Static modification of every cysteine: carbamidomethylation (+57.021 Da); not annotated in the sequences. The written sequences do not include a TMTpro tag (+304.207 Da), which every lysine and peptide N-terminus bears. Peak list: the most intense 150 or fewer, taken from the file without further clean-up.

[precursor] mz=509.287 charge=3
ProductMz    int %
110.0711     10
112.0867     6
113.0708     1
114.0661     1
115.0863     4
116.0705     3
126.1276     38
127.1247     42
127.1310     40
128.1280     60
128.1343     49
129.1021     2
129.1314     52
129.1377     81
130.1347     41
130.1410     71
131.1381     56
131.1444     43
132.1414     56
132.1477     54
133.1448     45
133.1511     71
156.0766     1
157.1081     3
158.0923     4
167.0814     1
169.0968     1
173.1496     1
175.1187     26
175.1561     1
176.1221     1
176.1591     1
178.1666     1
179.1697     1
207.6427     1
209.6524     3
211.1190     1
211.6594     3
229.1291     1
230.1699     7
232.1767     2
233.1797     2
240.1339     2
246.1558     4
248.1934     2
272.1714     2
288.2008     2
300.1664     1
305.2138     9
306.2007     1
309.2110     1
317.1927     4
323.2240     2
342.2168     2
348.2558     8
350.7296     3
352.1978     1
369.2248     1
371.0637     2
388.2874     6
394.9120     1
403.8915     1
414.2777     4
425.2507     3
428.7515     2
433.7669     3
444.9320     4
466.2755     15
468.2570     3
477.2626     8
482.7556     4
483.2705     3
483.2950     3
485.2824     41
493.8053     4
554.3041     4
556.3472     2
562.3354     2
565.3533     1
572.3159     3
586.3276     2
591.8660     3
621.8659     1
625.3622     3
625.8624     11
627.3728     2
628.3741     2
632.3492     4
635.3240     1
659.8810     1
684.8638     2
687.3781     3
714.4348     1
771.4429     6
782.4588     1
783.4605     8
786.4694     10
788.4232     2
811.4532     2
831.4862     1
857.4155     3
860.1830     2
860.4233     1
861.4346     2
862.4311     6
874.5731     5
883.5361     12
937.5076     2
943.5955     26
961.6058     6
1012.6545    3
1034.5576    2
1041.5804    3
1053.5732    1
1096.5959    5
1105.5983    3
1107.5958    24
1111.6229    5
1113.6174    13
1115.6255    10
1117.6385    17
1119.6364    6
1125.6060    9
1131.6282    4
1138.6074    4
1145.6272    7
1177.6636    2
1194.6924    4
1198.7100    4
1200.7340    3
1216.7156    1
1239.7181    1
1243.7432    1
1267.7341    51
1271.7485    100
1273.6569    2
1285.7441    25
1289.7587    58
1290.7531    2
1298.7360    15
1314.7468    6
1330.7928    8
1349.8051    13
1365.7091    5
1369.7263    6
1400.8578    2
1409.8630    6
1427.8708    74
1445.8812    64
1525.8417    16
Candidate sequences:
  HKS[Phospho]PAAAR (99%)
Mods: phosphorylation on S3; Chemical formula: C51[13C]14H111N16[15N]4O19P; Theoretical neutral mass: 1524.8423 Da; Explained intensity: 55%; Bond coverage: 5 of 7; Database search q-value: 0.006; Source protein: Oxysterol-binding protein (Osbpl10, F1LWM8); Residues: 223-230; Order not fixed by the main ion series: H1-K2, P4-A5
Ions assigned: 110.0711 immonium H, 112.0867 immonium R-NH3, 126.1276 reporter, 127.1247 reporter, 127.1310 reporter, 128.1280 reporter, 128.1343 reporter, 129.1314 reporter, 129.1377 reporter, 130.1347 reporter, 130.1410 reporter, 131.1381 reporter, 131.1444 reporter, 132.1414 reporter, 132.1477 reporter, 133.1448 reporter, 133.1511 reporter, 157.1081 y1-H2O, 158.0923 y1-NH3, 175.1187 y1, 176.1221 y1+i, 229.1291 y2-NH3, 246.1558 y2, 300.1664 y3-NH3, 305.2138 cleaved tag, 317.1927 y3, 414.2777 a1, 468.2570 y5-NH3, 485.2824 y5, 493.8053 y7-H3PO4^2, 554.3041 y6-H3PO4, 556.3472 b5-H3PO4^2, 591.8660 b6-H3PO4^2, 874.5731 b2, 943.5955 b3-H3PO4, 1041.5804 b3, 1525.8417 p

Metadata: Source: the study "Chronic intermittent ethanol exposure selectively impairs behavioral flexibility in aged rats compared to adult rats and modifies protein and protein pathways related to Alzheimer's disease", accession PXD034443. Sample origin: Rattus norvegicus. Experimental condition: material: hippocampus; time: aged (70 weeks old at start); extract: phosphopeptide enrichment; tmt mix: ethanol gavage and water gavage rats; fraction: 4. Digestion protease: trypsin. Instrument of acquisition: Q Exactive HF.